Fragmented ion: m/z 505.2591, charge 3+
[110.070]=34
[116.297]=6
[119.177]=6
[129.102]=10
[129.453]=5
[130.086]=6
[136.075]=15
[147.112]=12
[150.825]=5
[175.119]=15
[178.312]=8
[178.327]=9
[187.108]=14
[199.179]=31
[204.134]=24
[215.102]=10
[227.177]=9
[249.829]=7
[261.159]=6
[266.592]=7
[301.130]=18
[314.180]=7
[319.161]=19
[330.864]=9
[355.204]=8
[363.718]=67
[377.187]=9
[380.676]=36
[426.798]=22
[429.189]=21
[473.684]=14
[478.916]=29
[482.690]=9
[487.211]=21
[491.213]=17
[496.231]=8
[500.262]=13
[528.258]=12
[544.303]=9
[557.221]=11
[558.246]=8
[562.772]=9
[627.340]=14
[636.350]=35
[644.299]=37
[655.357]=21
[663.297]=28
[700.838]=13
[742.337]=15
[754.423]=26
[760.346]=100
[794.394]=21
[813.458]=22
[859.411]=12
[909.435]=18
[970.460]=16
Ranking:
- LLYHQVPSEQDGK [secure, 99%]
Modifications: none
Elemental formula: C67H104N18O22
Monoisotopic mass: 1512.7573 Da
Mass error: -1.2 ppm
Intensity explained: 56%
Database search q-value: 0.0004
Stretches of unproven order: H4-Q5, S8-Q10
Ions assigned:
[110.070]=34 Imm-H
[116.297]=6 unknown
[119.177]=6 unknown
[129.102]=10 y1-18
[129.453]=5 unknown
[130.086]=6 y1-17
[136.075]=15 Imm-Y
[147.112]=12 y1
[150.825]=5 unknown
[175.119]=15 unknown
[178.312]=8 unknown
[178.327]=9 unknown
[187.108]=14 y2-17
[199.179]=31 a2
[204.134]=24 y2
[215.102]=10 unknown
[227.177]=9 b2
[249.829]=7 unknown
[261.159]=6 unknown
[266.592]=7 unknown
[301.130]=18 int(YH)
[314.180]=7 unknown
[319.161]=19 y3
[330.864]=9 unknown
[355.204]=8 unknown
[363.718]=67 unknown
[377.187]=9 unknown
[380.676]=36 y7(2+)
[426.798]=22 unknown
[429.189]=21 int(YHQ)
[473.684]=14 unknown
[478.916]=29 unknown
[482.690]=9 unknown
[487.211]=21 unknown
[491.213]=17 unknown
[496.231]=8 unknown
[500.262]=13 unknown
[528.258]=12 int(YHQV)
[544.303]=9 unknown
[557.221]=11 int(PSEQD)
[558.246]=8 y5-18
[562.772]=9 y10(2+)
[627.340]=14 unknown
[636.350]=35 unknown
[644.299]=37 y11(2+)
[655.357]=21 b5
[663.297]=28 y6
[700.838]=13 y12(2+)
[742.337]=15 y7-18
[754.423]=26 b6
[760.346]=100 y7
[794.394]=21 unknown
[813.458]=22 unknown
[859.411]=12 y8
[909.435]=18 unknown
[970.460]=16 y9-17

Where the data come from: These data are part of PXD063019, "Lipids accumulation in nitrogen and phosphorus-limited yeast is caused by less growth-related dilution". Species listed for the study: Yarrowia lipolytica and Rhodotorula toruloides. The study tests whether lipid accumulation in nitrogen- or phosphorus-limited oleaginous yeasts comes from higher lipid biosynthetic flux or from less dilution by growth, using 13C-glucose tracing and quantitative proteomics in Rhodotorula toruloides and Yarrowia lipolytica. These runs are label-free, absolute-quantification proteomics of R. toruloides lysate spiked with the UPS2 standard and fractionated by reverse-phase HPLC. Peptides were generated by digestion with trypsin. The fragments were produced by HCD.